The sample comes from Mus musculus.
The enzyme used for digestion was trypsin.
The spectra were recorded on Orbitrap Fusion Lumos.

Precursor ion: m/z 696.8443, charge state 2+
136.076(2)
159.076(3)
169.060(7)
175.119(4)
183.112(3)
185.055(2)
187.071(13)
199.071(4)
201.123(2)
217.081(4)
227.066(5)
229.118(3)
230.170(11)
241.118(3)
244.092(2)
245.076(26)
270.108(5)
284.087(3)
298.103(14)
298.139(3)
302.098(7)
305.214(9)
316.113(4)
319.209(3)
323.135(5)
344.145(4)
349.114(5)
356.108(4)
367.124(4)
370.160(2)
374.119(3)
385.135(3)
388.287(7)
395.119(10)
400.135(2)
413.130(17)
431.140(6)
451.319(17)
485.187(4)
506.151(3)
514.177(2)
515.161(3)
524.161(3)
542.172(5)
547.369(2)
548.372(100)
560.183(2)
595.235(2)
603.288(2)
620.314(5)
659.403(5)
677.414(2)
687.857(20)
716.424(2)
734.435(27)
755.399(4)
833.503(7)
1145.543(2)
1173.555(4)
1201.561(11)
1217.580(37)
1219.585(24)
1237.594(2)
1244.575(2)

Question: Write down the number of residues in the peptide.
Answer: 10 residues in total.

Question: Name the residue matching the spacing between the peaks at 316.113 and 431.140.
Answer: The two peaks differ by 115.027; this matches aspartate (D), residue mass 115.027.

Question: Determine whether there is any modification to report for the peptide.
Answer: Yes, it bears a TMTpro tag on K10.

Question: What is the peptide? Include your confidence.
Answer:
1. EGEDEVGEPK(tmtpro) (confidence 99%)

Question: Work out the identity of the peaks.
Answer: y1 451.319 | y2 548.372 | y3 677.414 | y4 734.435 | y5 833.503 | b2 187.071 | b3 316.113 | b4 431.140 | b5 560.183 | y3-H2O 659.403 | y4-H2O 716.424 | b2-H2O 169.060 | b3-H2O 298.103 | b4-H2O 413.130 | b5-H2O 542.172 | a2 159.076 | internal EV-CO 201.123 | internal ED-CO 217.081 | internal ED-H2O 227.066 | internal EV 229.118 | internal ED 245.076 | internal GED-H2O 284.087 | internal GED 302.098 | internal DEV 344.145 | internal EDE-H2O 356.108 | internal EDE 374.119 | whole tag 305.214